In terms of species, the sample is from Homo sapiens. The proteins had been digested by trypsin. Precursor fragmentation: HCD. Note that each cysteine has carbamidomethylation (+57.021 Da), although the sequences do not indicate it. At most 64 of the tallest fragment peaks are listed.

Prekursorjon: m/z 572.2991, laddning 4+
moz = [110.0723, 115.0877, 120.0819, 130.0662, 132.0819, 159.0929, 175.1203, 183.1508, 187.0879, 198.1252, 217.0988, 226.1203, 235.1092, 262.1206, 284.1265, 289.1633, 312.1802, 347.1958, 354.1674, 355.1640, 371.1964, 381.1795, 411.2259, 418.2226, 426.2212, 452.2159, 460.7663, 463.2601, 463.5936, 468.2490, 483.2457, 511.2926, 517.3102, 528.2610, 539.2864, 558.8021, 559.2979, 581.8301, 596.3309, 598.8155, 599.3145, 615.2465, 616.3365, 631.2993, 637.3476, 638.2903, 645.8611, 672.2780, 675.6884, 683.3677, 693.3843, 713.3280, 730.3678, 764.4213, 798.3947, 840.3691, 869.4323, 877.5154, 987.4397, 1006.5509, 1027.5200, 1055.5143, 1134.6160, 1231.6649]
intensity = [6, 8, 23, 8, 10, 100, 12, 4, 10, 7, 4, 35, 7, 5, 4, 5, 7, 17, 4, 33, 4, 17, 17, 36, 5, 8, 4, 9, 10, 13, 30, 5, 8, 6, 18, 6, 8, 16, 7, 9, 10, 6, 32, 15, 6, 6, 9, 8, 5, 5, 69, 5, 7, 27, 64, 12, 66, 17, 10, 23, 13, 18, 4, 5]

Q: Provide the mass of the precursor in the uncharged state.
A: 2285.167 Da, i.e. (m/z − 1.00728) × 4.

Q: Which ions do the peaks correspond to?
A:
175.12	y1 +R
289.16	y2 +N
426.22	y3 +H
483.25	y4 +G
596.33	y5 +I
693.38	y6 +P
347.20	y6^2+
764.42	y7 +A
1006.55	y9 +EL
1134.62	y10 +Q
1231.66	y11 +P
616.34	y11^2+
411.23	y11^3+
418.22	b3 +RFN
683.37	b6 +PPA
798.39	b7 +D
869.43	b8 +A
1055.51	b9 +W
528.26	b9^2+
558.80	y10-H2O^2+
559.30	y10-NH3^2+
1027.52	a9
198.13	int PQ-CO
226.12	int PQ
262.12	int FN
284.13	int PAD
355.16	int PQE
371.20	int QEL
381.18	int PPAD
452.22	int PPADA
468.25	int PQEL
539.29	int PQELA
110.07	H immonium
120.08	F immonium
159.09	W immonium

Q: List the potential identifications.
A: RFNPPADAWPQELAPIGHNR
Certainty: almost certain

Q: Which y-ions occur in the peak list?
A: y1, y2, y3, y4, y5, y6, y7, y9, y10 and y11.

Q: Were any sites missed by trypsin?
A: After R1; 1 in total.